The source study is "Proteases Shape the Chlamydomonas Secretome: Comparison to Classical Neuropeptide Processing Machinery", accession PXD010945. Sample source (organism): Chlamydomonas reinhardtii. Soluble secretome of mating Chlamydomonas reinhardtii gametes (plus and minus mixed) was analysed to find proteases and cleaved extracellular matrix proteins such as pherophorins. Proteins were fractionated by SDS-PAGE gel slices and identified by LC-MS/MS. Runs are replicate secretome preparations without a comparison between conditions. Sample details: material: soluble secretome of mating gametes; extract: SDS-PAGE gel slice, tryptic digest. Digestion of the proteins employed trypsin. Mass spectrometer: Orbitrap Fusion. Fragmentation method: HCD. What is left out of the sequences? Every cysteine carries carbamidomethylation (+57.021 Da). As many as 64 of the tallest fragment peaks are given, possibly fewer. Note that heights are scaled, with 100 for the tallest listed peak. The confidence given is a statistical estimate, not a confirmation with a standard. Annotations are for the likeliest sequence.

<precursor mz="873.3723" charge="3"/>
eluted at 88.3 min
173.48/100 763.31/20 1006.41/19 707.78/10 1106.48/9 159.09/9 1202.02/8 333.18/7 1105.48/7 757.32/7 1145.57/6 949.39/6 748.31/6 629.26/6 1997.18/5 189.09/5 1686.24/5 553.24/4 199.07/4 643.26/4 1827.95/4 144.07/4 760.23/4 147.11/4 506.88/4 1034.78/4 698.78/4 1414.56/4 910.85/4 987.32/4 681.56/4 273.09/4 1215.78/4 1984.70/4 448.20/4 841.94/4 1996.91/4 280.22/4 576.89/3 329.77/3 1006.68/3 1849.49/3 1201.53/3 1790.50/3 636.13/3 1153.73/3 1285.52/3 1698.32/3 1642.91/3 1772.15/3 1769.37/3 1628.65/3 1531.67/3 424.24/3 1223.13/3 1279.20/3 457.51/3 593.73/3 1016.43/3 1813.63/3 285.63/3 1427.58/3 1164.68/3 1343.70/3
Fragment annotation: {"147.11": "y1 +K", "333.18": "y3 +GE", "448.20": "y4 +D", "763.31": "y7 +GEE", "949.39": "y8 +W", "1006.41": "y9 +G", "1105.48": "y10 +V", "553.24": "y10(2+)", "593.73": "b11(2+)", "1285.52": "b12 +V", "643.26": "b12(2+)", "1414.56": "b13 +E", "707.78": "b13(2+)", "757.32": "b14(2+) +V", "199.07": "b2-H2O", "698.78": "b13-H2O(2+)", "748.31": "b14-H2O(2+)", "189.09": "a2", "159.09": "imm W", "1106.48": "y10 M+1"}
ID: DTSGDTELDHDVEVVGWGEEDGEK
Est. probability: 90%
Modified residues: none; Formula: C108H160N28O48; Share of listed intensity explained: 35%; Backbone bonds with an ion: 10 of 23; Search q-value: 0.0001; Residues whose order the peaks leave open: D1-D11, G18-E20, G22-E23